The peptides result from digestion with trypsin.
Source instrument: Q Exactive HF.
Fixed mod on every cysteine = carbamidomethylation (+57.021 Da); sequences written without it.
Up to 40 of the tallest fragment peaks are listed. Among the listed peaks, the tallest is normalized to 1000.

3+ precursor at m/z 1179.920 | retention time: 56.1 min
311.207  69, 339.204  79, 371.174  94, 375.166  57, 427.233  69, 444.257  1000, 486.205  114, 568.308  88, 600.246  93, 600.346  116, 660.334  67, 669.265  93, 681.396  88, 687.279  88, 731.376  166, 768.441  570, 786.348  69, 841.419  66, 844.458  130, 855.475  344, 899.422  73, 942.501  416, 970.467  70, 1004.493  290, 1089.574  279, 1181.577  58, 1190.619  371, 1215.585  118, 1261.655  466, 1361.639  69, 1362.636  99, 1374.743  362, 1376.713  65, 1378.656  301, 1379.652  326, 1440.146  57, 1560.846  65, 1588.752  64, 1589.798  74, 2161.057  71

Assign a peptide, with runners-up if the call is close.
1. YPAGLSAALCPNYPLCDNSVIATFSSPAGVPATR, confident

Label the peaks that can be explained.
444.257: y4 | 600.346: y6 | 768.441: y8 | 855.475: y9 | 942.501: y10 | 1089.574: y11 | 1190.619: y12 | 1261.655: y13 | 1374.743: y14 | 1560.846: y16 | 660.334: b7 | 731.376: b8 | 844.458: b9 | 1004.493: b10 | 1215.585: b12 | 1378.656: b13 | 427.233: y4-NH3 | 371.174: b4-H2O | 1361.639: b13-NH3 | 339.204: internal PAGL | 375.166: internal PNY | 486.205: internal PLCD | 600.246: internal PLCDN | 687.279: internal PLCDNS | 1362.636: b13-NH3 iso1 | 1379.652: b13 iso1

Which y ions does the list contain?
y4, y6, y8, y9, y10, y11, y12, y13, y14 and y16.

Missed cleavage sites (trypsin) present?
Zero missed sites.

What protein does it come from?
Cuticle protein NCP1 (A0A3Q8CE78, Locusta migratoria), residues 24 to 57.